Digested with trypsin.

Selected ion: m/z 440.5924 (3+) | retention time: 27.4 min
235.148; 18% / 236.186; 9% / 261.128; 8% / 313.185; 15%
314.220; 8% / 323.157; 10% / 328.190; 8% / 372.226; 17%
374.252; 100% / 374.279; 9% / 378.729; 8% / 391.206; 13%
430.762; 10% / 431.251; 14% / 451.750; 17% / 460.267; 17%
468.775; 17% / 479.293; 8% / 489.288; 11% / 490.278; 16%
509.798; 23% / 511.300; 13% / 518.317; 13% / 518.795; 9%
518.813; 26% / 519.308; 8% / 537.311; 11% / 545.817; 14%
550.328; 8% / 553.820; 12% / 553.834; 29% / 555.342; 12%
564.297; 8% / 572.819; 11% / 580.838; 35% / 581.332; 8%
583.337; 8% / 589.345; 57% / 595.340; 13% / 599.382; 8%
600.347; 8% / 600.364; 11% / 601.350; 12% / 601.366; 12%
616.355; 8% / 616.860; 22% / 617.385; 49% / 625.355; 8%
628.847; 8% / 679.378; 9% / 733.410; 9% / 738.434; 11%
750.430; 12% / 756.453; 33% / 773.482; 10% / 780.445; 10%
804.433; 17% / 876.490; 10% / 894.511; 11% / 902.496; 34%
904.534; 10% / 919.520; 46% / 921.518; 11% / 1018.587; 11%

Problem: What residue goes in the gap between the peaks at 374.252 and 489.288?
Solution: Between the peaks lies a gap of 115.036, matching aspartate (D), for which the residue mass is 115.027.

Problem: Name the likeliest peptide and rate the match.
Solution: AAAAVYRKDKAR [99%]

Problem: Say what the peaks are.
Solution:
mz,ion
374.252,y3
489.288,y4
617.385,y5
773.482,y6
468.775,y7^2
553.820,y9^2
589.345,y10^2
600.347,y5-17
756.453,y6-17
378.729,y6-17^2
919.520,y7-17
460.267,y7-17^2
1018.587,y8-17
509.798,y8-17^2
580.838,y10-17^2
616.355,y11-17^2
372.226,internal-KDK
490.278,internal-AVYR

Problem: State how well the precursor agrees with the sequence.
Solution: theoretical_mz=440.5896; error=+6.4 ppm.

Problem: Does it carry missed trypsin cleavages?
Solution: 3: after R7, K8 and K10.

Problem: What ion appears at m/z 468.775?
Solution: m/z 468.775 represents y7^2, namely the last 7 residues (YRKDKAR), charge 2+.

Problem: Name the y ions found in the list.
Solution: y3, y4, y5, y6, y7, y9 and y10.